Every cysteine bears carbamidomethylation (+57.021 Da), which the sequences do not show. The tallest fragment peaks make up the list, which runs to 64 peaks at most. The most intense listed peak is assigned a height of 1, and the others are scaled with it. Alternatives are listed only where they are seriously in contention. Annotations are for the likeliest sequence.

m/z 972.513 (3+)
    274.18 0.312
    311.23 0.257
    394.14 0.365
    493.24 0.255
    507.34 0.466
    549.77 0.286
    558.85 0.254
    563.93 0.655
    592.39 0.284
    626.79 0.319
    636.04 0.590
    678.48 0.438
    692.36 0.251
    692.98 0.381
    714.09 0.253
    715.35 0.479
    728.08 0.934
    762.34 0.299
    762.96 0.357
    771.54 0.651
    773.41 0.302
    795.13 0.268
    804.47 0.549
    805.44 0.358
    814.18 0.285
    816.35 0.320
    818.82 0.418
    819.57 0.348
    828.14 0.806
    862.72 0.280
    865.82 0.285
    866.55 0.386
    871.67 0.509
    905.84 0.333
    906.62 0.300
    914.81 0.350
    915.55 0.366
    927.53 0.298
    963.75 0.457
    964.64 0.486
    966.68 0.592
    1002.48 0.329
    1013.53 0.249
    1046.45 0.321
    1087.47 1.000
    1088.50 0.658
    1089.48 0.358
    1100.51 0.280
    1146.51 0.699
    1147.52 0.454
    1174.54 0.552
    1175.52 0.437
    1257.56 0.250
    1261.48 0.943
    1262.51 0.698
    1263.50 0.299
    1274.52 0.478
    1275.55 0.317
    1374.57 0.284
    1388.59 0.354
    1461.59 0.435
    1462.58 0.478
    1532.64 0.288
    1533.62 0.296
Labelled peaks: 311.23 = y3, 804.47 = y7, 1087.47 = y10, 1174.54 = y11, 1261.48 = y12, 1374.57 = y13, 1461.59 = y14, 1532.64 = y15, 927.53 = y28^3, 819.57 = b8, 1013.53 = b10, 507.34 = b10^2, 563.93 = b11^2, 592.39 = b12^2, 636.04 = b13^2, 692.36 = b14^2, 728.08 = b15^2, 771.54 = b16^2, 828.14 = b17^2, 871.67 = b18^2, 914.81 = b19^2, 963.75 = b20^2, 1100.51 = b23^2, 762.34 = b16-18^2, 862.72 = y26^3 or b18-18^2, 966.68 = parent-18^3, 805.44 = y7 M+1, 1088.50 = y10 M+1, 1175.52 = y11 M+1, 1262.51 = y12 M+1, 1462.58 = y14 M+1, 1533.62 = y15 M+1
Match: K(+8.01)PPR(+10.01)PGAPGHLGSLASLSSPADSYNEGVK(+8.01)
Match confidence: 99%
Elemental formula: C108[13C]18H201N29[15N]8O41; Matched intensity: 58%; Protein: Focal adhesion kinase 1 (PTK2, Q05397); Protein positions: 875-903

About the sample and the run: Sample from Homo sapiens. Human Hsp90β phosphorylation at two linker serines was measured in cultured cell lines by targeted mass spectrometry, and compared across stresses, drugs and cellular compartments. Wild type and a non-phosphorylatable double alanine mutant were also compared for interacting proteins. Source instrument: Orbitrap Fusion. Fragment masses are of low resolution, good to about 0.5 m/z.